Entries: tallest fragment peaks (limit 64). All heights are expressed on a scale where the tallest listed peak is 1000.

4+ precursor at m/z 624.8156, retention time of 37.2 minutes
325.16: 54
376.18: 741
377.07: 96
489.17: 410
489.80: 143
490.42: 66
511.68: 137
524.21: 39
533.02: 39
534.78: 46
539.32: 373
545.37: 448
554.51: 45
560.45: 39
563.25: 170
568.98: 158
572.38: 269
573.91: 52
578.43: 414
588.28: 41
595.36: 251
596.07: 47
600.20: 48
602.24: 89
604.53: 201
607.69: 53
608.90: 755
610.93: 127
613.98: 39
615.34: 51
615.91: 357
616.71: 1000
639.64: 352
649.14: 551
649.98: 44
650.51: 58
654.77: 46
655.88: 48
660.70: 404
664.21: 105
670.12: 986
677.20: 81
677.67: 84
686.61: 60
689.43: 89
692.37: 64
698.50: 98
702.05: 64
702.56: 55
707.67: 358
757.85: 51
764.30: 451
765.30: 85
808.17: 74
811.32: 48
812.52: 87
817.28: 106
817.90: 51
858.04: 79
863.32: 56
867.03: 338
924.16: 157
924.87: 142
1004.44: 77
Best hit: (+229.16)-STVASC(+57.02)M(+15.99)HRQETVDC(+57.02)LK(+229.16), confident
Molecular formula: C96[13C]8H176N28[15N]2O34S3 | Calculated mass: 2495.2336 Da | Precursor error: -0.1 ppm | Precursor neutral mass: 2495.233 Da
Ions assigned: y3++ = 325.16 | y1+ = 376.18 | y1+ iso1 = 377.07 | y2+ = 489.17 | b11+++ = 511.68 | b12+++ = 545.37 | b13+++ = 578.43 | b4+ = 588.28 | b14+++ = 616.71 | y3+ = 649.14 | y3+ iso1 = 649.98 | y14+++ = 660.70 | b15+++ = 670.12 | y9++ = 689.43 | b16+++ = 707.67 | y4+ = 764.30 | y4+ iso1 = 765.30 | b12++ or b6-H2O+ = 817.28 | y5+ = 863.32 | b13++ = 867.03 | b14++ = 924.16 | b15++ = 1004.44

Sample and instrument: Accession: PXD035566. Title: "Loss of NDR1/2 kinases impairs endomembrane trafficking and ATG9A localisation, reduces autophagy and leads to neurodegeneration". Sampled organism(s): Mus musculus. The sample: strain: C57BL/6J background; material: hippocampus; time: postnatal day 20; extract: total proteome (phospho-enrichment flow-through), high-pH reversed-phase fraction; tmt mix: 5 control and 5 Ndr1/2 double knockout hippocampi; fraction: high-pH fraction 4. Enzyme used for proteolysis: trypsin. The instrument was Orbitrap Eclipse, and the fragmentation method was CID. Expect fragment mass errors of up to 0.5 m/z.